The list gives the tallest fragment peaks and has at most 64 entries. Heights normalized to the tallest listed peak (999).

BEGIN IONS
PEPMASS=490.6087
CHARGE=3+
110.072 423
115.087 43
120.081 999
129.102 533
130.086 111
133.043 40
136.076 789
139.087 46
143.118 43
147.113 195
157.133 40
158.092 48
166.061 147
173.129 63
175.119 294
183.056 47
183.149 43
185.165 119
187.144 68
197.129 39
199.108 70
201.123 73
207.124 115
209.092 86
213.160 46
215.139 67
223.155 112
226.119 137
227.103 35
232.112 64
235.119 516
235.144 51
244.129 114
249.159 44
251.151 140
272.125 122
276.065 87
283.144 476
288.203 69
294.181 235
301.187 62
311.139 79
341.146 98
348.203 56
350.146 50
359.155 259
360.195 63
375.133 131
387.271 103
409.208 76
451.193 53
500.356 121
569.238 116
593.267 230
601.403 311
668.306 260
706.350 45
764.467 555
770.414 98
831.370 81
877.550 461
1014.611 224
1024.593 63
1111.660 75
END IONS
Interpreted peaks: 110.072 Imm-H; 136.076 Imm-Y; 158.092 y1-17; 175.119 y1; 185.165 IV-28 internal; 187.144 TL-28 internal; 197.129 TL-18 internal; 207.124 PH-28 internal; 213.160 IV internal; 215.139 TL internal; 223.155 HL-28 internal; 226.119 b2-18; 227.103 b2-17; 235.119 PH internal; 244.129 b2; 251.151 HL internal; 341.146 b3-18; 348.203 PHL internal; 350.146 DPH internal; 359.155 b3; 387.271 y3; 500.356 y4; 593.267 b5; 601.403 y5; 706.350 b6; 764.467 y6; 877.550 y7; 1014.611 y8; 1111.660 y9
Candidates, best first:
1. DKDPHLYTLIVR (0.98)
Mods: none
Molecular formula: C67H108N18O19
Error: +0.3 ppm
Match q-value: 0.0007
Observed mass: 1468.804 Da
Order not fixed by the main ion series: D1-K2, I10-V11

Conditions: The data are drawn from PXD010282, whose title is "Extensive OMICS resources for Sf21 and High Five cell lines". The study covers Spodoptera frugiperda and Trichoplusia ni. Sample conditions: strain: Sf21; material: cells; extract: tryptic peptides, high pH reversed-phase prefractionated; method: MaxQuant Andromeda peak list, HCD FTMS. Protein digestion was performed with trypsin. Charge deconvolution was applied to those fragments whose charge was readable.